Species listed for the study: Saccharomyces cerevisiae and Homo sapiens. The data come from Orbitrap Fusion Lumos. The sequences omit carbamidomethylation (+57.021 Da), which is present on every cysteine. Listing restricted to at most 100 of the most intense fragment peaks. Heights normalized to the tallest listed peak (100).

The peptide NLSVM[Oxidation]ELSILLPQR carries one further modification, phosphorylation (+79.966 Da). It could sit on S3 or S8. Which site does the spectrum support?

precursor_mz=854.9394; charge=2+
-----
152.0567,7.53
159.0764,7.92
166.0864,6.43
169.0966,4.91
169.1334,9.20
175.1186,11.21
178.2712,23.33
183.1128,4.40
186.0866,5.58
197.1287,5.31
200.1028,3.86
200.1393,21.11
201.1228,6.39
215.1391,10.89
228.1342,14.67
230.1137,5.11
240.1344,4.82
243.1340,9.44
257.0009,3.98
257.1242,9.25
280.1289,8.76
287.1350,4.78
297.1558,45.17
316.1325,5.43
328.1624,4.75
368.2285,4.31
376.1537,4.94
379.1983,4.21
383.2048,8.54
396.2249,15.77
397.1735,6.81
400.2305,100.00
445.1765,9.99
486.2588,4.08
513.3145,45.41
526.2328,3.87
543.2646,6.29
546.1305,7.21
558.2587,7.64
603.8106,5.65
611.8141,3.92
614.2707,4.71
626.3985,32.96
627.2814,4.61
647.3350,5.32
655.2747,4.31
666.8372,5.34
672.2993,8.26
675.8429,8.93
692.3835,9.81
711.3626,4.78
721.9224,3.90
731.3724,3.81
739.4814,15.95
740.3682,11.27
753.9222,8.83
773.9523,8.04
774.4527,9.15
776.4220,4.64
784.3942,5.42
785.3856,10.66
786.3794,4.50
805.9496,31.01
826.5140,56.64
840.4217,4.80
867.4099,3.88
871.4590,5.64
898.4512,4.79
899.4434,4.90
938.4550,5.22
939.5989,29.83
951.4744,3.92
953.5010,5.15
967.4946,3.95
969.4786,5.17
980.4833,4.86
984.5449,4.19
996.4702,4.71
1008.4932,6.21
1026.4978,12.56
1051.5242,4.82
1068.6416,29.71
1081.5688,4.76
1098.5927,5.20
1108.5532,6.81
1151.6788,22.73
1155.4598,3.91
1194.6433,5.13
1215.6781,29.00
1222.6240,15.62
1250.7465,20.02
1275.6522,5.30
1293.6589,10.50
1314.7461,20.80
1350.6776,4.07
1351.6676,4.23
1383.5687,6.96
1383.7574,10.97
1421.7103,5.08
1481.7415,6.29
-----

Localized to S3: NLS[Phospho]VM[Oxidation]ELSILLPQR. Localization to S3 is in line with y7 at 826.5140, y8 at 939.5989 and y9 at 1068.6416; localization to S8 is not.

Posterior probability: 0.99
Peak annotations:
- 400.2305: y3
- 826.5140: y7
- 513.3145: y4
- 297.1558: b3-H3PO4
- 626.3985: y5
- 805.9496: prec-H3PO4²⁺
- 939.5989: y8
- 1068.6416: y9
- 1215.6781: y10
- 1151.6788: y10-CH4SO
- 200.1393: a2
- 1314.7461: y11
- 1250.7465: y11-CH4SO
- 739.4814: y6
- 396.2249: b4-H3PO4
- 228.1342: b2
- 175.1186: y1
- 1383.7574: y12-H3PO4
- 215.1391: internal-EL-CO
- 785.3856: b7-H3PO4
- 692.3835: y12-H3PO4²⁺
- 243.1340: internal-EL
- 383.2048: y3-NH3
- 672.2993: b6-H3PO4
- 201.1228: internal-LS
- 543.2646: b5-H3PO4
- 1481.7415: y12
- 1098.5927: b10-H3PO4
- 376.1537: internal-VM[Oxidation]E
- 786.3794: b7-H3PO4 isotope
- 183.1128: internal-LS-H2O